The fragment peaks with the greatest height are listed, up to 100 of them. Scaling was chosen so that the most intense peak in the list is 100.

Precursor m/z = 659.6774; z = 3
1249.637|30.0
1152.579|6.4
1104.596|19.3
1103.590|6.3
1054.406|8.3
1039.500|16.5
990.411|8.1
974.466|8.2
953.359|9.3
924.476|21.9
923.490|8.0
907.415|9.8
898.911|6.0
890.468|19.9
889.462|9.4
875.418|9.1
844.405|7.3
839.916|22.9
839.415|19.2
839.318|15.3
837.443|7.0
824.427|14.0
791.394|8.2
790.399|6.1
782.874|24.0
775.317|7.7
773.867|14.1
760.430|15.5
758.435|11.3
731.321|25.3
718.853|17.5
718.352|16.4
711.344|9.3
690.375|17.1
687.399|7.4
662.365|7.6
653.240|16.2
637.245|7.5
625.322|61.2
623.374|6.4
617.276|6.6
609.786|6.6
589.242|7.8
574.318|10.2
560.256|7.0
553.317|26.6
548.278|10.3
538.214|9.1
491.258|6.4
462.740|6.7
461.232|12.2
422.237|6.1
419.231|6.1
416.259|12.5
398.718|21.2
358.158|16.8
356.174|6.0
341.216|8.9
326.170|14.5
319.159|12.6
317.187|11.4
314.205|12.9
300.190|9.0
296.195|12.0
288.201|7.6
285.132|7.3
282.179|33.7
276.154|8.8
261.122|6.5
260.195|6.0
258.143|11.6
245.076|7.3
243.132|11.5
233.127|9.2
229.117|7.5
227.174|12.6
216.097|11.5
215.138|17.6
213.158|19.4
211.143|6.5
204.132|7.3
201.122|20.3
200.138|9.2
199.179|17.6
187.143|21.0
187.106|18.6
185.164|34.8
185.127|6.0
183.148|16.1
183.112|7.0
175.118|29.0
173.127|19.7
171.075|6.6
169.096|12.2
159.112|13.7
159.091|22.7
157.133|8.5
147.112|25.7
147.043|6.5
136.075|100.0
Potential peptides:
* VSILEDAPLDSFHHQIR | 99%
Mods: none | Precursor error: -0.6 ppm | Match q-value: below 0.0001 | Precursor neutral mass: 1976.010 Da | Order taken from the database: V1-S2, D6-A7
Peak identities: 159.112 (a2), 169.096 (b2-H2O), 175.118 (y1), 187.106 (b2), 282.179 (b3-H2O), 288.201 (y2), 296.195 (internal SIL-H2O), 300.190 (b3), 314.205 (internal SIL), 326.170 (internal PLD), 358.158 (internal LED), 416.259 (y3), 462.740 (y7^2), 553.317 (y4), 625.322 (y10^2), 690.375 (y5), 718.352 (y12^2), 718.853 (y12^2+i), 773.867 (y13-H2O^2), 782.874 (y13^2), 837.443 (y6), 839.415 (y14^2), 839.916 (y14^2+i), 924.476 (y7), 1039.500 (y8), 1152.579 (y9), 1249.637 (y10)
Likely also present: YPIEHGIITNWDDM[+15.9949]EK (3+), giving 147.112 (y1), 261.122 (b2), 276.154 (y2), 538.214 (y4), 653.240 (y5), 839.318 (y6), 923.490 (b8), 953.359 (y7), 1054.406 (y8)

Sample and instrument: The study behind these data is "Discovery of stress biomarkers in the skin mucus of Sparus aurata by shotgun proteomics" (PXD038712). Taxon: Sparus aurata. The sample: material: skin mucus; treatment: hypoxia. The proteins had been digested by trypsin. Spectra from Q Exactive.